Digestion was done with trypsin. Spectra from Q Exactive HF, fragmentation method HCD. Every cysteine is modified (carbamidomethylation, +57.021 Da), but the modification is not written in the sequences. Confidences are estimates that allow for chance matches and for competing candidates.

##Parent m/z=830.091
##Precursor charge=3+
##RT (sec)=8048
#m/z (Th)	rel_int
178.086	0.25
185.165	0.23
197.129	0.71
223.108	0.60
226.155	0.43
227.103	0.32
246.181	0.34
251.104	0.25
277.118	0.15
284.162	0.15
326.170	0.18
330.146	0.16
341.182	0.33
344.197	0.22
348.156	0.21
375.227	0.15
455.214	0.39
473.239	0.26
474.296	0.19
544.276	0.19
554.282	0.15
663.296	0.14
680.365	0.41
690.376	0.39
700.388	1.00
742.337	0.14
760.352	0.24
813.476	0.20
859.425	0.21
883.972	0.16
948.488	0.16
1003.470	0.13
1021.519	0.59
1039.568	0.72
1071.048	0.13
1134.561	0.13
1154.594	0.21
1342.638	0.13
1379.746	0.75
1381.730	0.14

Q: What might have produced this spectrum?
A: YSPVFEASEVPKDPEIPEVEVK 99%

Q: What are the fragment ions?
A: 197.129 internal-PV | 223.108 a2 | 226.155 internal-PK | 227.103 internal-PE | 246.181 y2 | 251.104 b2 | 277.118 internal-FE | 284.162 internal-SPV | 326.170 internal-EVP | 330.146 b3-H2O | 341.182 internal-PKD | 344.197 internal-PVF | 348.156 b3 | 375.227 y3 | 455.214 internal-DPEI | 473.239 internal-PVFE | 474.296 y4 | 544.276 internal-PVFEA | 554.282 internal-PEVEV | 680.365 internal-PKDPEI | 690.376 y12 2+ | 700.388 y6 | 813.476 y7 | 1021.519 y18 2+ | 1039.568 y9 | 1071.048 y19 2+ | 1154.594 y10 | 1379.746 y12

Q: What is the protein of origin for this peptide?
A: A-to-I RNA editing regulator adr-1 (adr-1, Q9U3D6, Caenorhabditis elegans), residues 326 to 347.

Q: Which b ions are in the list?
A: b2 and b3.